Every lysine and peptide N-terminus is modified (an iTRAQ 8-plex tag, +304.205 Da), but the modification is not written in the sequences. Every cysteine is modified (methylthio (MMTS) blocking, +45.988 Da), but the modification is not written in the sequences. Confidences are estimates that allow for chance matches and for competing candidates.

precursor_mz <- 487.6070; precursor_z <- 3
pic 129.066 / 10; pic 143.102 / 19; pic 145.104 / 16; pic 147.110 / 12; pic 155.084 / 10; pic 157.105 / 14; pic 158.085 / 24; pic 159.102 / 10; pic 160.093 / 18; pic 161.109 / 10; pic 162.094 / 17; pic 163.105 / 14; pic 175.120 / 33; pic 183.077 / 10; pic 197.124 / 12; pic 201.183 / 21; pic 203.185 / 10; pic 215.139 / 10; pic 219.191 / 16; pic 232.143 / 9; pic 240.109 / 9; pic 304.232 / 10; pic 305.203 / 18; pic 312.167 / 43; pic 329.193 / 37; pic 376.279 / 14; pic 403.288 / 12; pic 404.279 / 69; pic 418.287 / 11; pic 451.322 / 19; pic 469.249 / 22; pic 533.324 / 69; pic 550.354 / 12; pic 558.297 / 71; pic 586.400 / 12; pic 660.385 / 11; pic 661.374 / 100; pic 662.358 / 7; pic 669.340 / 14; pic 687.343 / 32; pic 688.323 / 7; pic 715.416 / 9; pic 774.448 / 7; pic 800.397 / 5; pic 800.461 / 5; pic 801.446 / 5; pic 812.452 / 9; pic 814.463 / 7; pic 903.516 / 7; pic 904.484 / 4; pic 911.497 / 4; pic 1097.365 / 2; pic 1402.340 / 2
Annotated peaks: 129.066 is internal-AG; 175.120 is y1; 232.143 is y2; 312.167 is y3-NH3; 329.193 is y3; 376.279 is a1; 404.279 is b1; 469.249 is y5-H2O; 533.324 is b2; 558.297 is y6; 661.374 is b3; 669.340 is y7-H2O; 687.343 is y7; 903.516 is b5
Top hit: VEQIEAGTPGR
Probability: 99%
Modified residues: only the fixed ones
Monoisotopic mass: 1459.7938 Da
Error: +3.7 ppm
Share of listed intensity explained: 55%
Cleavages seen: 8 of 10
From protein: Thioredoxin reductase 1, cytoplasmic (TXNRD1, Q16881)
Location: 406-416
Organism: Homo sapiens
Precursor neutral mass: 1459.799 Da

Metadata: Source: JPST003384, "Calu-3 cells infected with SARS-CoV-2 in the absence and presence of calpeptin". Sample: Homo sapiens. Conditions of this sample: strain: Calu-3; material: cells. Digestion was done with trypsin. The peptides were measured on TripleTOF 5600.